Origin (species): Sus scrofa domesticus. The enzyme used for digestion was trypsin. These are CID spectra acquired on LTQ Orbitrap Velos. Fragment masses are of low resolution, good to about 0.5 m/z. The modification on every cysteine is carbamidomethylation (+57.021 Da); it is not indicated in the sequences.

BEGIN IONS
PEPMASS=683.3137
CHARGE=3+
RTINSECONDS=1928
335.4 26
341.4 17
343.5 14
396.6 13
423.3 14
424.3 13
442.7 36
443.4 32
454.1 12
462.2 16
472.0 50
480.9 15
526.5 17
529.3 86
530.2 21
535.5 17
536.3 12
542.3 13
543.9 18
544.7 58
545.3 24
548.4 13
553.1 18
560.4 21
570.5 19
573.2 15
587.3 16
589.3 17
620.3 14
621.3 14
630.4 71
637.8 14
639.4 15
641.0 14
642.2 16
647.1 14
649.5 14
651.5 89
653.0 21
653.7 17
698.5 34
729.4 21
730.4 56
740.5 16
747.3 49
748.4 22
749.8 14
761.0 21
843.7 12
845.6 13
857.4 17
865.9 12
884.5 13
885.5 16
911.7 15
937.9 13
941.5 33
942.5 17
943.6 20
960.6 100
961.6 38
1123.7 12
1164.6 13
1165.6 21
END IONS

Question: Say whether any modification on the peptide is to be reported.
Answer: Yes: dioxidation on W12.

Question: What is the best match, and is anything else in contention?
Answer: LGRNEKFDFGHW[Dioxidation]GHCR
Posterior probability: 90%

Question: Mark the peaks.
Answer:
b_8+: 960.6
b_11++: 651.5
y_4+: 529.3
y_8++: 544.7
y_3+ or b_8-H2O++: 472.0
y_5+: 747.3
b_8+ isotope: 961.6
y_6++: 442.7
b_6+: 698.5
y_7+: 941.5
y_2+: 335.4
y_5+ isotope: 748.4
y_5-H2O+: 729.4
y_4+ isotope: 530.2
b_5+: 570.5
b_14++: 857.4
y_7+ isotope: 942.5
b_8++: 480.9
b_4-H2O+ or b_7++: 423.3
y_6+: 884.5
b_7+: 845.6
b_10+: 1164.6

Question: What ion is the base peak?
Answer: The peak at m/z 960.6 comes from b_8+, that is, the first 8 residues (LGRNEKFD), charge 1+.

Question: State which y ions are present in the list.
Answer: y2, y4, y5, y6, y7 and y8.

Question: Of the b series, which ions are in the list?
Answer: b5, b6, b7, b8, b10, b11 and b14.

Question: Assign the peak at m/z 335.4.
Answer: m/z 335.4 corresponds to y_2+, i.e. the last 2 residues (CR), charge 1+.